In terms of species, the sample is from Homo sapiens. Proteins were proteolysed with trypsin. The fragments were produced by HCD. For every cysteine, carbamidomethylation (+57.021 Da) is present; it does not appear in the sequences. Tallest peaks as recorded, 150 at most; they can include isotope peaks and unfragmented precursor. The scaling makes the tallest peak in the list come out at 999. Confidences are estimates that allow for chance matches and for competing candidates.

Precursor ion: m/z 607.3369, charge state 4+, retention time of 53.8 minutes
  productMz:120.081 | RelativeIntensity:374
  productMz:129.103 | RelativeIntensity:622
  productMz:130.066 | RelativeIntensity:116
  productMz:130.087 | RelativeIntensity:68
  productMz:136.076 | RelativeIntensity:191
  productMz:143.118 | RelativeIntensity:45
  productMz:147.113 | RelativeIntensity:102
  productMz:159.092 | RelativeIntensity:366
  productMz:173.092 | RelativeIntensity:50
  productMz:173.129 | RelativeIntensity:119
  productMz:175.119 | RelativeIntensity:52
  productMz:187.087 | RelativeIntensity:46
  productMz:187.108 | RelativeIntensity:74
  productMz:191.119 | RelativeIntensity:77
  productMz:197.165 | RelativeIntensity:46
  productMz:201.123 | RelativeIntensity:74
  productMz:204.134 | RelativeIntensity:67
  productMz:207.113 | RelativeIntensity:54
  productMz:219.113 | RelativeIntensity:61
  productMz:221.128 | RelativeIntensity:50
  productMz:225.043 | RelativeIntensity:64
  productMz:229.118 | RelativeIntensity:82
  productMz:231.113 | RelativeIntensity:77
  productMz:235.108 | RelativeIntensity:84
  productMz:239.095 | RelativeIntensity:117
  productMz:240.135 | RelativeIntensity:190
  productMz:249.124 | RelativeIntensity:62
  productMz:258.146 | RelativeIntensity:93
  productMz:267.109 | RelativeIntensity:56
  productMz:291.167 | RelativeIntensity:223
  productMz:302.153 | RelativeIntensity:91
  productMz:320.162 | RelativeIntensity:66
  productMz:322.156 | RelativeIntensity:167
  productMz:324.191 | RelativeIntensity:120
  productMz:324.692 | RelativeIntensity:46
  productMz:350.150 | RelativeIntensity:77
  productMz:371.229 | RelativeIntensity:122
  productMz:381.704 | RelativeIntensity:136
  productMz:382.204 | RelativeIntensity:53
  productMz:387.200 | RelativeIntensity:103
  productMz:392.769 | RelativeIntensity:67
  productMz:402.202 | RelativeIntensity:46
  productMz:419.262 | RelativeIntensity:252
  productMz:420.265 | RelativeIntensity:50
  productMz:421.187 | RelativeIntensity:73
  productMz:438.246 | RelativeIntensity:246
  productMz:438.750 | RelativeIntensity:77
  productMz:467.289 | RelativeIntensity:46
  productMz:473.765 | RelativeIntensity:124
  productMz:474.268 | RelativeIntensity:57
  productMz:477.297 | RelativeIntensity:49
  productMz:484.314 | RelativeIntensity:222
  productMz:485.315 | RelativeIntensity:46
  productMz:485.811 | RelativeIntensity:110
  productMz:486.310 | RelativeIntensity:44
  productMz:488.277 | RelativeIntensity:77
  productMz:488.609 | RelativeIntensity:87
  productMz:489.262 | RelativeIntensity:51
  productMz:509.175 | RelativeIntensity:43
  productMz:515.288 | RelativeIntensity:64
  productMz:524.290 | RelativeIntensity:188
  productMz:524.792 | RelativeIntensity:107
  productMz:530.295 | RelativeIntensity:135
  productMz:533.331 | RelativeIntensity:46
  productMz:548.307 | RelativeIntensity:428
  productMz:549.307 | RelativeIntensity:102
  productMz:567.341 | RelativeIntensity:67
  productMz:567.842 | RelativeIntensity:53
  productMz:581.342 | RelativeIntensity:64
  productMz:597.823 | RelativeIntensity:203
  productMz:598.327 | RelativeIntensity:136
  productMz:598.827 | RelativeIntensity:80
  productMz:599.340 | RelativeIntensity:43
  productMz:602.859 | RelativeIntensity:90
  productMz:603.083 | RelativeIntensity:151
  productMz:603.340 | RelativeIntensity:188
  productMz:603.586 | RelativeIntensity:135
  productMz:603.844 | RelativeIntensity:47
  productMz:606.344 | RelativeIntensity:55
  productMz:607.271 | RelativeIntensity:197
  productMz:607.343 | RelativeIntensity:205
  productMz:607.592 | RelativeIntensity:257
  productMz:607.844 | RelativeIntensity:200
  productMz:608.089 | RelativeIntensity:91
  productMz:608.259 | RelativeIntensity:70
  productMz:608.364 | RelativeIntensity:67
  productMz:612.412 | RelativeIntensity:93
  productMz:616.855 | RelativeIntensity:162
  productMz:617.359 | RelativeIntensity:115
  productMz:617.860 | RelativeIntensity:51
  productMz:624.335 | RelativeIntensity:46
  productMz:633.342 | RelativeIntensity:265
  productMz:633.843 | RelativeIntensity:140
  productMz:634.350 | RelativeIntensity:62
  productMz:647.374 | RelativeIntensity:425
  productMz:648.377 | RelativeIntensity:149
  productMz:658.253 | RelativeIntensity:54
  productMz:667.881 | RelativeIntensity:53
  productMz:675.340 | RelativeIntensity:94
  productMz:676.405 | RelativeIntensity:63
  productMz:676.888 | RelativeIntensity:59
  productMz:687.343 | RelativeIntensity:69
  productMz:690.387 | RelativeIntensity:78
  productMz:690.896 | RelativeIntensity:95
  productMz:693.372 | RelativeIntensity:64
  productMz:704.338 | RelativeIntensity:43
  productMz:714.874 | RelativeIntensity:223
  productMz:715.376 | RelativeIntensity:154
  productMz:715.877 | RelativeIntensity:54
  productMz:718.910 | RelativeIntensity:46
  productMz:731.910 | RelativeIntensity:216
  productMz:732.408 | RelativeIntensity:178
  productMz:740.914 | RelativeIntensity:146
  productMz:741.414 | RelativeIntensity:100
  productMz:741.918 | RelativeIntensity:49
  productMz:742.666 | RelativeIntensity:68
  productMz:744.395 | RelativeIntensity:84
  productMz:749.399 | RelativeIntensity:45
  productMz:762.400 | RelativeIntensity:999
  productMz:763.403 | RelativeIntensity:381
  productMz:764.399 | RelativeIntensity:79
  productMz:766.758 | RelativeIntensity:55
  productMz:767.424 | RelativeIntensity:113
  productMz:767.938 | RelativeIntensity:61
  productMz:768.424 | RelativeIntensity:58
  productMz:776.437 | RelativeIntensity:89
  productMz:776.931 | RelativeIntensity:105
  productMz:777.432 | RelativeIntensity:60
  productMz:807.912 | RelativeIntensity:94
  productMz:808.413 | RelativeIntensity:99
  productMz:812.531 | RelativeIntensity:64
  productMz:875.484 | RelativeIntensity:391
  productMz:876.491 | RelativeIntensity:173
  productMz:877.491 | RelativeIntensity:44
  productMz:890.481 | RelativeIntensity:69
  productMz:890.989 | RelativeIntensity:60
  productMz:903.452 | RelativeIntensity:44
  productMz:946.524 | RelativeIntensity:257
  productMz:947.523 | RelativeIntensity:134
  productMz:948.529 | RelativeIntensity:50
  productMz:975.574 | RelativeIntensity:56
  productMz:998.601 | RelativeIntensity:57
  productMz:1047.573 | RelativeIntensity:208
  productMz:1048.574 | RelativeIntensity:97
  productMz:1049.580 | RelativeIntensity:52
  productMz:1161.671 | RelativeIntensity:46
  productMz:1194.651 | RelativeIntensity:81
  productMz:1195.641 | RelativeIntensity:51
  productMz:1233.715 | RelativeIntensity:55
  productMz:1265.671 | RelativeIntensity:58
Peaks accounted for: 120.081: F immonium, 129.103: y1-18, 130.087: y1-17, 136.076: Y immonium, 147.113: y1, 159.092: W immonium, 173.092: TA internal, 173.129: SI-28 internal, 187.108: y2-17, 191.119: AF-28 internal, 201.123: SI internal, 204.134: y2, 207.113: YA-28 internal, 219.113: AF internal, 221.128: FT-28 internal, 229.118: LD internal, 231.113: FT-18 internal, 235.108: YA internal, 240.135: b2-18, 249.124: FT internal, 258.146: b2, 291.167: y3, 302.153: AFT-18 internal, 320.162: AFT internal, 322.156: WY-28 internal, 324.191: y6^2+, 324.692: y6^2+ M+1, 350.150: WY internal, 371.229: b3, 381.704: y7^2+, 382.204: y7^2+ M+1, 387.200: SIW internal, 402.202: EKSG internal, 419.262: y4, 420.265: y4 M+1, 421.187: WYA internal, 438.246: y8^2+, 438.750: y8^2+ M+1, 467.289: b4-17, 473.765: y9^2+, 474.268: y9^2+ M+1, 484.314: b4, 485.315: b4 M+1, 515.288: y10-18^2+, 524.290: y10^2+, 524.792: y10^2+ M+1, 530.295: y5-18, 548.307: y5, 549.307: y5 M+1, 581.342: b9^2+, 597.823: y11^2+, 598.327: y11^2+ M+1, 598.827: y11^2+ M+2, 603.083: precursor-17^4+, 607.343: precursor^4+, 607.592: precursor^4+ M+1, 607.844: precursor^4+ M+2, 612.412: b5, 616.855: b10^2+, 617.359: b10^2+ M+1, 617.860: b10^2+ M+2, 624.335: y12-18^2+, 633.342: y12^2+, 633.843: y12^2+ M+1, 634.350: y12^2+ M+2, 647.374: y6, 648.377: y6 M+1, 690.387: b11^2+, 714.874: y13^2+, 715.376: y13^2+ M+1, 715.877: y13^2+ M+2, 731.910: b12-18^2+, 732.408: b12-18^2+ M+1, 740.914: b12^2+, 741.414: b12^2+ M+1, 741.918: b12^2+ M+2, 744.395: y7-18, 762.400: y7, 763.403: y7 M+1, 766.758: y20^3+, 767.424: b13-18^2+, 776.437: b13^2+, 776.931: b13^2+ M+1, 777.432: b13^2+ M+2, 807.912: y14^2+, 808.413: y14^2+ M+1, 812.531: b7, 875.484: y8, 876.491: y8 M+1, 877.491: y8 M+2, 890.481: b15^2+, 890.989: b15^2+ M+1, 946.524: y9, 947.523: y9 M+1, 948.529: y9 M+2, 998.601: b8, 1047.573: y10, 1048.574: y10 M+1, 1049.580: y10 M+2, 1161.671: b9, 1194.651: y11, 1265.671: y12
Proposed peptides:
- KELLKSIWYAFTALDVEKSGK: 0.99
Theoretical neutral mass: 2425.3257 Da; Intensity explained: 81%; Backbone bonds with an ion: 19 of 20; Protein match: Differentially expressed in FDCP 6 homolog (DEF6, Q9H4E7); Residues: 5-25; Taxon: Homo sapiens; Order not shown by the fragments: S6-I7